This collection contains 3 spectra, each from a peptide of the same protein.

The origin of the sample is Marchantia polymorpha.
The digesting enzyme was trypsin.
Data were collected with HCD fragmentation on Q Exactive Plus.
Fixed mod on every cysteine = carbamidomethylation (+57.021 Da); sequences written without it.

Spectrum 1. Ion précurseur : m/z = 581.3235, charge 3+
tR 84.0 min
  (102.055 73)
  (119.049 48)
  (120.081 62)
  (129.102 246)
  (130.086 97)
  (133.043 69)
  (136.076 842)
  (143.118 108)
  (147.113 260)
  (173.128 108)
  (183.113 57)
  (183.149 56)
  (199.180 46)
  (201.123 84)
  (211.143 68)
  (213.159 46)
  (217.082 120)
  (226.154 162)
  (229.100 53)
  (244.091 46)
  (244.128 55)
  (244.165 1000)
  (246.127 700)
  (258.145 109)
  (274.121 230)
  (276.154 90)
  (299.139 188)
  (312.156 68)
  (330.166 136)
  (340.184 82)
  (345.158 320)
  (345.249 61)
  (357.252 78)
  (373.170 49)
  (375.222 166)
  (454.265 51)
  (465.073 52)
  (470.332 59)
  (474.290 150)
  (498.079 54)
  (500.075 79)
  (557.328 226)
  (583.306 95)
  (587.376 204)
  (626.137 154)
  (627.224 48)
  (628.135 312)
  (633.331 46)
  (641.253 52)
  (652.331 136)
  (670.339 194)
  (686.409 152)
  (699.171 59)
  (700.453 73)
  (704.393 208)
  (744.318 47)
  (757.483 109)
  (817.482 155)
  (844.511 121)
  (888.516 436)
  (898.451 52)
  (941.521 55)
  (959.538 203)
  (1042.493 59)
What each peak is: y1 +K (147.113); y2 +E (276.154); y3 +V (375.222); y4 +V (474.290); y5 +L (587.376); y6 +L (700.453); y7 +G (757.483); y8 +S (844.511); y9 +D (959.538); b2 +KD (244.128); b4 +PL (454.265); b5 +E (583.306); b6 +S (670.339); b8 +ID (898.451); b10 +SG (1042.493); y1-H2O (129.102); y1-NH3 (130.086); y2-H2O (258.145); y9-H2O (941.521); b6-H2O (652.331); int. LES-H2O (312.156); int. LES (330.166); int. PLE (340.184); int. IDSG (373.170); immonium E (102.055)
Match: KDPLESIDSGLLVVEK, very high

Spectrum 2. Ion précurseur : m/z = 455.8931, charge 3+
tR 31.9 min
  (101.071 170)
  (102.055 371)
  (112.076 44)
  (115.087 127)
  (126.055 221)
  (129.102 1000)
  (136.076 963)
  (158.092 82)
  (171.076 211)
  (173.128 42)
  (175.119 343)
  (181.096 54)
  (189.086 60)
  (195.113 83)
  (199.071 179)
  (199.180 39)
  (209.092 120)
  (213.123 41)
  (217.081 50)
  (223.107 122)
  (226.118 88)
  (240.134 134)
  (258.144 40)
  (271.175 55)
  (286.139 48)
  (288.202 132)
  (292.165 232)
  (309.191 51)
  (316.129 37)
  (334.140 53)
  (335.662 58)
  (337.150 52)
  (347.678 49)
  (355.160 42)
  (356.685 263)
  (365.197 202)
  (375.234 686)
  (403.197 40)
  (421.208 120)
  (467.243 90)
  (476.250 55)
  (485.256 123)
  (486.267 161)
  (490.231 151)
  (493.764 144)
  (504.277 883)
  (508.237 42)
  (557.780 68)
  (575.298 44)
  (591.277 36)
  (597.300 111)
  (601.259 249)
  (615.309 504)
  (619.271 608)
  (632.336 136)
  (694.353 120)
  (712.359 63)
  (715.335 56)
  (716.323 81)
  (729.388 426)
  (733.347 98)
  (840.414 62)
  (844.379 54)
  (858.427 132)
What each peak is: y1 +R (175.119); y2 +L (288.202); y3 +S (375.234); y4 +E (504.277); y5 +Q (632.336); y6 +P (729.388); y6^2 (365.197); y7 +E (858.427); y8^2 +K (493.764); y9^2 +Y (575.298); b2 +ES (217.081); b4 +YK (508.237); y1-NH3 (158.092); y2-NH3 (271.175); y4-H2O (486.267); y5-NH3 (615.309); y6-NH3 (712.359); y6-NH3^2 (356.685); y7-H2O (840.414); y7-NH3^2 (421.208); y8-NH3^2 (485.256); b2-H2O (199.071); b4-H2O (490.231); b5-H2O (619.271); b6-H2O (716.323); b7-H2O (844.379); a1 (102.055); a2 (189.086); int. PQ (226.118); int. KE-H2O (240.134); int. KE (258.144); int. YK (292.165); int. EPQ-H2O (337.150); int. EPQ (355.160); immonium Q (101.071); immonium Y (136.076)
Match: ESYKEPQESLR, very high

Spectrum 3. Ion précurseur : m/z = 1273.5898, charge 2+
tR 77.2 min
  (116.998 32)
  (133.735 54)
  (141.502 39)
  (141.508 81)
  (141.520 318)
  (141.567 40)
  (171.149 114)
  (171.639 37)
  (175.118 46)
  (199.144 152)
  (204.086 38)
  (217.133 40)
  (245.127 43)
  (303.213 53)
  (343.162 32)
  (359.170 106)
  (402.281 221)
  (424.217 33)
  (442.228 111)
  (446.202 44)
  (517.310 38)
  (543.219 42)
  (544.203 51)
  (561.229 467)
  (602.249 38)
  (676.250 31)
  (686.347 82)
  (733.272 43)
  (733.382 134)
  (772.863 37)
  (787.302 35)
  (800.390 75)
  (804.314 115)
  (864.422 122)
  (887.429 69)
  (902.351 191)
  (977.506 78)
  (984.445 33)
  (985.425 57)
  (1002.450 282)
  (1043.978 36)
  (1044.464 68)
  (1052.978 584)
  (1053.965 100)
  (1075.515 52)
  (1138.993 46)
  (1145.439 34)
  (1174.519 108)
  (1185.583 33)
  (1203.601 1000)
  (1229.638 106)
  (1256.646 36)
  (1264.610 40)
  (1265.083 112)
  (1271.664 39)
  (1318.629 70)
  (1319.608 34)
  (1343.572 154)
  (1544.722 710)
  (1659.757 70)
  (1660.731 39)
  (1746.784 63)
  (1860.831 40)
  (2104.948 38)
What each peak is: y2 +RK (303.213); y3 +V (402.281); y4 +D (517.310); y6 +SE (733.382); y7 +M (864.422); y8 +L (977.506); y10 +PE (1203.601); y11 +D (1318.629); y13 +PE (1544.722); y13^2 (772.863); y14 +D (1659.757); y15 +S (1746.784); y16 +N (1860.831); y18 +PF (2104.948); y18^2 (1052.978); y20^2 +GD (1138.993); y21^2 +A (1174.519); b2 +VV (199.144); b5 +AGD (442.228); b7 +PF (686.347); b8 +N (800.390); b9 +S (887.429); b10 +D (1002.450); b13 +PED (1343.572); y10-H2O (1185.583); y18-H2O^2 (1043.978); y18-NH3^2 (1044.464); b5-H2O (424.217); b10-H2O (984.445); b10-NH3 (985.425); a2 (171.149); precursor-NH3^2 (1265.083); int. PF-CO (217.133); int. PF (245.127); int. VAGD (343.162); int. PFN (359.170); int. PFNS (446.202); int. PFNSD (561.229)
Match: VVAGDPFNSDPEDPELMSEDVRK, very high

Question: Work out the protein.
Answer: Mg-protoporphyrin IX chelatase (AXG93_698s1030, A0A176VEP4).

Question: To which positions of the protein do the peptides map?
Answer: VVAGDPFNSDPEDPELMSEDVRK (148-170), ESYKEPQESLR (324-334), KDPLESIDSGLLVVEK (410-425).

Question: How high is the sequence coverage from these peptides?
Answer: That is 50 of 438 residues, so 11%.